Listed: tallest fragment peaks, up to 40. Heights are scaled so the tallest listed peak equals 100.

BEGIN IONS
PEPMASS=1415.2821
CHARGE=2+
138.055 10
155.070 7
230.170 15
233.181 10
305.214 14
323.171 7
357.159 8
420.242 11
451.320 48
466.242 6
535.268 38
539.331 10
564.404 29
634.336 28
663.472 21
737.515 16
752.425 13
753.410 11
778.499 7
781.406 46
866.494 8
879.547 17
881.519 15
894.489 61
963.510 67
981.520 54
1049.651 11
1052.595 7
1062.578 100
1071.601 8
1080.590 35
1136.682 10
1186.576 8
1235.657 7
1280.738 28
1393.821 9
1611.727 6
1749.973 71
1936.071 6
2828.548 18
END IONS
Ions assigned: 1062.58 b7-H2O+ | 1749.97 y14+ | 963.51 b6-H2O+ | 894.49 b5+ | 981.52 b6+ | 451.32 y1+ | 781.41 b4+ | 535.27 b2+ | 1080.59 b7+ | 564.40 y2+ | 634.34 b3+ | 1280.74 y10+ | 663.47 y3+ | 879.55 y5+ | 305.21 cleaved tag | 1049.65 y7+ | 753.41 a4+ | 420.24 b1+ | 1136.68 y8+ | 1393.82 y11+ | 357.16 VPC(+57.02) internal | 866.49 a5+ | 1052.60 a7+ | 778.50 y4+ | 1936.07 y16+
Candidate sequences:
1. (+304.21)-DDVFLSVPC(+57.02)VLGSSGITDVIK(+304.21) - near certain, 99%
Calculated mass: 2828.5491 Da
Precursor error: +0.2 ppm
Explained intensity: 83%
Bonds covered: 16 of 20
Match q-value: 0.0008
Protein's organism: Python bivittatus

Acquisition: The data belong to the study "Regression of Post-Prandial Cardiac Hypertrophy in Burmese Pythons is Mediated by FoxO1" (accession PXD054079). Taxonomy: Python bivittatus. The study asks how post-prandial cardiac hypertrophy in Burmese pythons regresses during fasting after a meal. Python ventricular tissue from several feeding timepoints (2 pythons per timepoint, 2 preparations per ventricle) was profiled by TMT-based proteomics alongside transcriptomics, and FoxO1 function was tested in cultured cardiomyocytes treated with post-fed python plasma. Ventricle lysed in SDS buffer, reduced/alkylated, SP3 digestion with Lys-C/trypsin, TMTpro 16-plex labelling, high-pH reversed-phase fractionation into 12 fractions, nano C18 LC on Q Exactive HF-X, HCD MS2 data-dependent top-15. Recorded for this sample: material: heart ventricle tissue; mixed: pooled feeding timepoints (TMT multiplex). Enzyme: trypsin. Mass spectrometer used: Q Exactive HF-X. The software merged each recognised isotope cluster into one peak at charge 1.